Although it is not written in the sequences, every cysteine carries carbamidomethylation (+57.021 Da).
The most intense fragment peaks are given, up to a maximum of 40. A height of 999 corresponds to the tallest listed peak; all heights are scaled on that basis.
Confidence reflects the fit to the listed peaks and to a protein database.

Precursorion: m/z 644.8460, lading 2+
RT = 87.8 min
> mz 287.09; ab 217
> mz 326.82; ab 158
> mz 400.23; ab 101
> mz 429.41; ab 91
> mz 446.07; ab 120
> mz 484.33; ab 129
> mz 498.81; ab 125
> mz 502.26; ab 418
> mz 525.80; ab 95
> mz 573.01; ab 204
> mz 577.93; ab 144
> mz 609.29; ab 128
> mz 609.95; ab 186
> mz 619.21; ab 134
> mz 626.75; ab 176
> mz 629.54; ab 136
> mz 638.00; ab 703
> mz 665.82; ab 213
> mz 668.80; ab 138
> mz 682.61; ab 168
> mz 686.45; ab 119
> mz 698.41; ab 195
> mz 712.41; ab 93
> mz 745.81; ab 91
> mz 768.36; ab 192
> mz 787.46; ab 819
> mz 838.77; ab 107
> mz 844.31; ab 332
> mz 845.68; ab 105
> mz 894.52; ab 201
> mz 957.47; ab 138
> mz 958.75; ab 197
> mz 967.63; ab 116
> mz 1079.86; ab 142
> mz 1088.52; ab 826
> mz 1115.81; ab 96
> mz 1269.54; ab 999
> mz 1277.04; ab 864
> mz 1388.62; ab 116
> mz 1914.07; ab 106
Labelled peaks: y7 (787.46) | y8 (844.31) | y9 (957.47) | y10 (1088.52) | b7 (686.45) | b5-H2O or y4-H2O (484.33) | y4 or b5 (502.26)
ID: TVMIGPSTPMVR
Confidence: confident, 99%
Modified residues: none; Chemical formula: C55H97N15O16S2; Calculated mass: 1287.6679 Da; Mass error: +7.4 ppm; Matched intensity: 29%; Cleavages seen: 5 of 11; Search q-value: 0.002; Precursor neutral mass: 1287.677 Da; Residues whose order the peaks leave open: T1-V2, P6-S7, T8-R12

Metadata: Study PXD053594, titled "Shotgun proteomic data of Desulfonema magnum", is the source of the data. Sample from Desulfonema magnum str. Montpellier. The study asks how the sulfate-reducing Desulfobacteraceae family achieves its broad substrate range, using proteogenomics of six representative species grown on many substrates. This dataset holds shotgun proteomes of Desulfonema magnum cells grown with different single organic substrates (aliphatic acids and aromatic compounds), one run per substrate here. Recorded for this sample: material: cells; medium: butyrate; extract: whole-cell lysate, in-solution tryptic digest (shotgun). enzyme=trypsin. The spectra were recorded on Bruker Daltonics amaZon series. The fragment scans are low resolution (about ±0.5 m/z).